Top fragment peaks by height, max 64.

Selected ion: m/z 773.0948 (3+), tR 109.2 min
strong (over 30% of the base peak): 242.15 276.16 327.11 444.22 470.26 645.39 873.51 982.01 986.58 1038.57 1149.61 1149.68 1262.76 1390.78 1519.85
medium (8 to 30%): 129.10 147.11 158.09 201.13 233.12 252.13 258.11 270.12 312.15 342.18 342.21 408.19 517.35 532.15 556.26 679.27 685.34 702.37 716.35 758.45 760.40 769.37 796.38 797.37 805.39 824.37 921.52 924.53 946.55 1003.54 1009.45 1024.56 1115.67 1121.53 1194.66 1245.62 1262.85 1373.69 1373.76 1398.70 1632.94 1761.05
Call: AGLIDSQLEQIYLDLQKLEK, confident, 99%
PTMs: none | Molecular formula: C104H173N25O34 | Calculated monoisotopic mass: 2316.2577 Da | Backbone bonds with an ion: 11 of 19 | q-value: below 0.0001 | Source protein: Envoplakin-like (LOC109101405, A0A9Q9WRE8) | Protein positions: 178-197 | Order taken from the database: A1-L3, S6-Q7, Q10-Y12, D14-L15, Q16-L18
Fragment assignments: [(242.15, "b3+"), (982.01, "y16++"), (986.58, "y8+"), (1519.85, "y12+"), (645.39, "y5+"), (1390.78, "y11+"), (1038.57, "y17++"), (873.51, "y7+"), (276.16, "y2+"), (470.26, "b5+"), (147.11, "y1+"), (258.11, "int(EQ)"), (685.34, "b7+"), (1373.76, "y11-NH3+"), (1632.94, "y13+")]

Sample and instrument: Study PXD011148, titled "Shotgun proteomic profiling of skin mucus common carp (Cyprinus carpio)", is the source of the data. organism=Cyprinus carpio. Experimental condition: material: skin mucus; treatment: Ichthyophthirius multifiliis exposure by cohabitation; time: 1 day post-exposure; group: exposed 1 day. Enzymatic digestion was performed using trypsin. The experiment used TripleTOF 5600 as its mass spectrometer.